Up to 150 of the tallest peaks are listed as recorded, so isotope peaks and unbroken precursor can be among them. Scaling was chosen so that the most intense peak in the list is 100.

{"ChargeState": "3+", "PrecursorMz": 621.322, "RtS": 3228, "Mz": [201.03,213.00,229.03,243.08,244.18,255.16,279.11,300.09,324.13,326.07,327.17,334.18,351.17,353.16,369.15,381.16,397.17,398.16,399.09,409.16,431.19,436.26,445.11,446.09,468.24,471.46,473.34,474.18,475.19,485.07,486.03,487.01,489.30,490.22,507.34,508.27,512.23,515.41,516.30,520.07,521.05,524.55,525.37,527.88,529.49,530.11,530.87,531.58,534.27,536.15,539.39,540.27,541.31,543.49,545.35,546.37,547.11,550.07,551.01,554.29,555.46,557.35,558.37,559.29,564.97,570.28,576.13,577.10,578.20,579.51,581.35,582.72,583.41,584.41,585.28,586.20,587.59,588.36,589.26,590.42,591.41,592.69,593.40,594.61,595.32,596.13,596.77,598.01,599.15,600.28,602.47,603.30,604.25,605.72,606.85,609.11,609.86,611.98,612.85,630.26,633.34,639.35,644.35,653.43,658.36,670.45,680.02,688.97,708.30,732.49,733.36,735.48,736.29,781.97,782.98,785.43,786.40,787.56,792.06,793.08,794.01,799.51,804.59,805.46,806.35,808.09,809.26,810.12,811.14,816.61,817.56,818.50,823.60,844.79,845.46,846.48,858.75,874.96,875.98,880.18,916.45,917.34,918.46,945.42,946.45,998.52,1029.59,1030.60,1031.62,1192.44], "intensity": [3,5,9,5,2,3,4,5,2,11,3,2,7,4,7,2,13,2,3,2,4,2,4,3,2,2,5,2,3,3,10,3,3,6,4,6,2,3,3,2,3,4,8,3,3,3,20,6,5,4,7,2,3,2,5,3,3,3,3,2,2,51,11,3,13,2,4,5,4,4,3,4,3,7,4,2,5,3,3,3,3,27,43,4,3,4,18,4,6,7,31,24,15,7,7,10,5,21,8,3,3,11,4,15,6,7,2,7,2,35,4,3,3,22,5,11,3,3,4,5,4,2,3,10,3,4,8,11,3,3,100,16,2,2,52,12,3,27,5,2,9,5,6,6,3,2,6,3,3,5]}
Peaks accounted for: 229.03 (b2); 300.09 (b3); 399.09 (b4); 486.03 (b5); 487.01 (b5 isotope); 557.35 (y5); 558.37 (y5 isotope); 596.77 (b10++); 653.43 (b11++ or y6-NH3); 670.45 (y6); 732.49 (y12++); 781.97 (y13++); 785.43 (y7); 786.40 (y7 isotope); 817.56 (y14++); 874.96 (y15++); 945.42 (y8); 946.45 (y8 isotope); 1192.44 (b10)
Best hit: LN[Deamidated]AVSHFFC[Carbamidomethyl]DIPSLLK
Confidence: 0.99
Modified residues: deamidation on N2 and carbamidomethylation on C9 | Chemical formula: C86H132N20O24S | Matched intensity: 31% | Bonds covered: 9 of 15 | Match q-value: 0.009 | Stretches of unproven order: H6-F8, P12-K16

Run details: Experimental condition: run type: standard; material: synthetic tryptic peptide pool. Measured on Orbitrap Fusion ETD (CID). MS2 resolution: low (0.5 m/z tolerance). Origin: chemical peptide synthesis.